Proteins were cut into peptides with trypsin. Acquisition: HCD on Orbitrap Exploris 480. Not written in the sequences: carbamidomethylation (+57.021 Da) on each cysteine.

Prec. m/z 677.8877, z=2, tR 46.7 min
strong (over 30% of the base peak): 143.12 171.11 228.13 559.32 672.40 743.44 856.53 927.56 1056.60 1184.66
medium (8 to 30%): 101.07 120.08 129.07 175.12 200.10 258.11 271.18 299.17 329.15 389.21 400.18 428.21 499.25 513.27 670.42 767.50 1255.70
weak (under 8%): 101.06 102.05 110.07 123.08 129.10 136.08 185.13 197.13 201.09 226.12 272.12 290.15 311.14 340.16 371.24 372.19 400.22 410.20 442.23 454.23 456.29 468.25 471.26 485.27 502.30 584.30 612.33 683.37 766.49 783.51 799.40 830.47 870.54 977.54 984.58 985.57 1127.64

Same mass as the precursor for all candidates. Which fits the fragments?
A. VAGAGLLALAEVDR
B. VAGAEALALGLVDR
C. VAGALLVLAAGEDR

Answer: B

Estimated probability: 99%
Matched peaks: {"101.07": "int. AG-CO", "102.05": "imm E", "129.07": "int. AG", "143.12": "a2", "171.11": "b2", "175.12": "y1", "185.13": "int. AL", "200.10": "int. AGA", "201.09": "int. AE", "228.13": "b3", "258.11": "int. GAE", "271.18": "a4", "272.12": "int. AEA", "290.15": "y2", "299.17": "b4", "329.15": "int. AGAE", "372.19": "y3-NH3", "389.21": "y3", "400.22": "a5", "410.20": "b5-H2O", "428.21": "b5", "471.26": "a6", "485.27": "y4-NH3", "499.25": "b6", "502.30": "y4", "559.32": "y5", "612.33": "b7", "672.40": "y6", "683.37": "b8", "743.44": "y7", "856.53": "y8", "927.56": "y9", "1056.60": "y10", "1127.64": "y11", "1184.66": "y12", "1255.70": "y13"}